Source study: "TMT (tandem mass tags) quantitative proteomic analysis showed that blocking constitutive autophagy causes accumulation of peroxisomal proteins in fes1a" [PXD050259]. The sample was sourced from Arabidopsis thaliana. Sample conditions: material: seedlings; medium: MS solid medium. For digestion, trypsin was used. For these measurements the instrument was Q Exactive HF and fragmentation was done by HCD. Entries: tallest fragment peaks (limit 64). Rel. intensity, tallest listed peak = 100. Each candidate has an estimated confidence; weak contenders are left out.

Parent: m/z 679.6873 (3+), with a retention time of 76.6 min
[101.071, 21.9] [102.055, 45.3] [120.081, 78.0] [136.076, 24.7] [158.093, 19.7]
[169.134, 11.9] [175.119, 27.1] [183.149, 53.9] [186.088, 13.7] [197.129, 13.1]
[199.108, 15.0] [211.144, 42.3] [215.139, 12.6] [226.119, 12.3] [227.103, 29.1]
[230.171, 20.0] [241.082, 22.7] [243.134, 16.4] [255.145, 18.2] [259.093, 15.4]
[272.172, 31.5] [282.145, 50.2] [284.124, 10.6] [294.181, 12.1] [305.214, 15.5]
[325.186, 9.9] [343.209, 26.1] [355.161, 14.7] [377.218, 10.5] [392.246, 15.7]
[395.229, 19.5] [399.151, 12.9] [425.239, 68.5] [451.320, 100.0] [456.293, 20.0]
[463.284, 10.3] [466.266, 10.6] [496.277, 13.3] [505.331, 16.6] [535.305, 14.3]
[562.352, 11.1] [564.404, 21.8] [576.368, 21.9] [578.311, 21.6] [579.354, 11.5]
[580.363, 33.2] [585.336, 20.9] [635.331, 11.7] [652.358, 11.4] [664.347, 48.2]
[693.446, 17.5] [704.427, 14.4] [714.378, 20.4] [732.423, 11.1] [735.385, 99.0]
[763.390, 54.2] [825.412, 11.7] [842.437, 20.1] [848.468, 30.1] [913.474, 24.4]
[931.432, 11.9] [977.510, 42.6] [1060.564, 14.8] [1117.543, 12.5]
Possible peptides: {"[TMTpro]-TEEALEFAQEELAPR": "99%"}
PTMs: a TMTpro tag on the N-terminus
Elemental formula: C83[13C]7H142N20[15N]2O31
Calculated mass: 2036.0387 Da
Precursor mass error: +0.7 ppm
Cleavages seen: 13 of 14
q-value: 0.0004
Residues whose order the peaks leave open: T1-E2
Ions assigned:
  175.119 y1
  272.172 y2
  343.209 y3
  456.293 y4
  585.336 y5
  714.378 y6
  842.437 y7
  913.474 y8
  535.305 b2
  664.347 b3
  735.385 b4
  848.468 b5
  977.510 b6
  158.093 y1-NH3
  255.145 y2-NH3
  825.412 y7-NH3
  101.071 imm. Q
  102.055 imm. E
  120.081 imm. F
  305.214 whole tag